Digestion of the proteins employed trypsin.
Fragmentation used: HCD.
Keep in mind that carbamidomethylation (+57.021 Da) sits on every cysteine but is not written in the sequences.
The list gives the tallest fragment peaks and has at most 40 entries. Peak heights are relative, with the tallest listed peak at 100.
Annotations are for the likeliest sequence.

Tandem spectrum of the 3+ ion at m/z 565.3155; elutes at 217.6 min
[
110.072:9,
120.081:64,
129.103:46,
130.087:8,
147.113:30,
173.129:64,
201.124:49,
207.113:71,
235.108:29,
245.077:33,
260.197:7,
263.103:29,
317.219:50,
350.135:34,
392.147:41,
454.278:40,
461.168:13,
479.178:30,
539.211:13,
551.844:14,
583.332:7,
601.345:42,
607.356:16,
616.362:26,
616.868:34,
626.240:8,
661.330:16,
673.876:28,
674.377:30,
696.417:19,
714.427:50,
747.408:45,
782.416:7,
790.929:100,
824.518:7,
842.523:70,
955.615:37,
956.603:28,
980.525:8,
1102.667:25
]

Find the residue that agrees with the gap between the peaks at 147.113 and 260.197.
That is a gap of 113.084, so it matches leucine or isoleucine (L/I) (residue mass 113.084).

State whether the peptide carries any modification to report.
The answer is no.

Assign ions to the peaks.
147.113: y1, 260.197: y2, 317.219: y3, 454.278: y4, 601.345: y5, 714.427: y6, 842.523: y7, 955.615: y8, 1102.667: y9, 551.844: y9²⁺, 616.362: y10²⁺, 673.876: y11²⁺, 747.408: y12²⁺, 790.929: y13²⁺, 201.124: b2, 980.525: b8, 129.103: y1-H2O, 130.087: y1-NH3, 607.356: y10-H2O²⁺, 782.416: y13-NH3²⁺, 173.129: a2, 207.113: int(SF-CO), 235.108: int(SF), 245.077: int(DE), 263.103: int(FD), 350.135: int(SFD), 392.147: int(FDE), 479.178: int(SFDE), 539.211: int(FDEF), 110.072: imm(H), 120.081: imm(F), 616.868: y10²⁺ iso1, 674.377: y11²⁺ iso1

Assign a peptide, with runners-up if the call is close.
ISFDEFIKIFHGLK (confidence 99%)